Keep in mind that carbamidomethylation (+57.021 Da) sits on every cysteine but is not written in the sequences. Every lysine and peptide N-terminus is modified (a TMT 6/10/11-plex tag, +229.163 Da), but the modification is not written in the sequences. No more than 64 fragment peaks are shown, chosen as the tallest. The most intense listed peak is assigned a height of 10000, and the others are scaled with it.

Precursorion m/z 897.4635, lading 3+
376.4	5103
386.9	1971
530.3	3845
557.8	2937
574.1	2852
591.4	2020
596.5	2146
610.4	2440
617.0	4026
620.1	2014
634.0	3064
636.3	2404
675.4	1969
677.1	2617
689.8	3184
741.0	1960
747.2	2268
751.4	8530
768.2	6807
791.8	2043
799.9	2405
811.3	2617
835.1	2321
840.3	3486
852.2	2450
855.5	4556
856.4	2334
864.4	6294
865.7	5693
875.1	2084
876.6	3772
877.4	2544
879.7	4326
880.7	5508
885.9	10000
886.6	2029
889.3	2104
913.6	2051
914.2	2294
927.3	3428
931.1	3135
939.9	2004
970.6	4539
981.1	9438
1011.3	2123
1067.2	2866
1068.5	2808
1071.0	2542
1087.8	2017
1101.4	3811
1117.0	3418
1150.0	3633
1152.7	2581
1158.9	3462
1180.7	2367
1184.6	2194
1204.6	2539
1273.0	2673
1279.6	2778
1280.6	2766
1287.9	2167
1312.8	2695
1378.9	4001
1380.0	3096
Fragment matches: 751.4 [y4+] | 864.4 [y5+] | 376.4 [y1+] | 855.5 [b5+] | 970.6 [b15++] | 1378.9 [b10+] | 1101.4 [b17++] | 840.3 [b13++] | 689.8 [b10++] | 1380.0 [b10+ iso1] | 1068.5 [y7+] | 1279.6 [b9+] | 1280.6 [b9+ iso1] | 1312.8 [y9+] | 636.3 [y3+] | 1180.7 [b8+ or y8-NH3+] | 856.4 [b5+ iso1] | 914.2 [b14++]
Assignment: M[Oxidation]YDISPDLVVDEGFIDM[Oxidation]LK
Posterior probability: 0.99
PTMs: oxidation on M1 and oxidation on M17 | Calculated mass: 2689.3636 Da | Precursor error: +1.9 ppm | Share of listed intensity explained: 32% | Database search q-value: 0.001 | Precursor neutral mass: 2689.369 Da | Order not shown by the fragments: M1-S5, P6-V9, D11-E12

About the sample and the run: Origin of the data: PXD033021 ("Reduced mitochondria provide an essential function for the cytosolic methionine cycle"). The biological source of the sample is Paratrimastix pyriformis. The sample: material: cells; tmt channels: differential centrifugation subcellular fractions (LOPIT). The proteins were cleaved with trypsin. Precursors were fragmented using CID; instrument: Orbitrap Fusion. Expect fragment mass errors of up to 0.5 m/z.